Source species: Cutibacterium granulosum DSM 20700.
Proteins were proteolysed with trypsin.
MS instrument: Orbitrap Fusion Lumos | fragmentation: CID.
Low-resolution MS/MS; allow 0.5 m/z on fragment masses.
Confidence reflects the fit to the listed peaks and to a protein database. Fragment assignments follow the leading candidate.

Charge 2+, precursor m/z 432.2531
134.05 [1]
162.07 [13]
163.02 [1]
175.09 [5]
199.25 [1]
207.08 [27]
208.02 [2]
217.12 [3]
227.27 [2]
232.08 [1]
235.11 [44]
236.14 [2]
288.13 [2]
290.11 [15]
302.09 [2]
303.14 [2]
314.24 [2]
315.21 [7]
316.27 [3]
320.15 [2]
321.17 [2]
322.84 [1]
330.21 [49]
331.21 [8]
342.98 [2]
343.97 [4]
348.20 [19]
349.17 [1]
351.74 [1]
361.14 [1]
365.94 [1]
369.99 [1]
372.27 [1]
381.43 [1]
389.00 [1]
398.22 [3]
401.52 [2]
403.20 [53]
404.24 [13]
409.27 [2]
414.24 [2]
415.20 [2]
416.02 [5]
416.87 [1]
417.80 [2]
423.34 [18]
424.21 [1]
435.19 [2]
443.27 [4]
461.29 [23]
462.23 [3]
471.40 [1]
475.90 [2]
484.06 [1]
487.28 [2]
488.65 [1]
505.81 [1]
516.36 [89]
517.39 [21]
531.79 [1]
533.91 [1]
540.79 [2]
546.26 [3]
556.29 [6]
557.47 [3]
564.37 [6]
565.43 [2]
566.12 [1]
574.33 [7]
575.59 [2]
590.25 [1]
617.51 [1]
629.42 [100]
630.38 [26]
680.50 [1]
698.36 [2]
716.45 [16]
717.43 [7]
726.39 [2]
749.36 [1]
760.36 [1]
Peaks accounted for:
m/z 175.09: y1+ +R
m/z 290.11: y2+ +D
m/z 403.20: y3+ +L
m/z 516.36: y4+ +L
m/z 629.42: y5+ +I
m/z 315.21: y5++
m/z 716.45: y6+ +S
m/z 235.11: b2+ +FS
m/z 348.20: b3+ +I
m/z 461.29: b4+ +L
m/z 574.33: b5+ +L
m/z 698.36: y6-H2O+
m/z 217.12: b2-H2O+
m/z 330.21: b3-H2O+
m/z 443.27: b4-H2O+
m/z 556.29: b5-H2O+
m/z 207.08: a2+
m/z 320.15: a3+
m/z 423.34: prec-H2O++
m/z 404.24: y3+ isotope
m/z 462.23: b4+ isotope
m/z 517.39: y4+ isotope
m/z 557.47: b5-H2O+ isotope
m/z 630.38: y5+ isotope
m/z 717.43: y6+ isotope
Potential peptides:
#1 FSILLDR | very high, 99%
Modifications: none; Elemental formula: C40H66N10O11; Calculated mass: 862.4913 Da; Precursor mass error: +0.5 ppm; Intensity explained: 83%; Peptide ends: one end was not made by the enzyme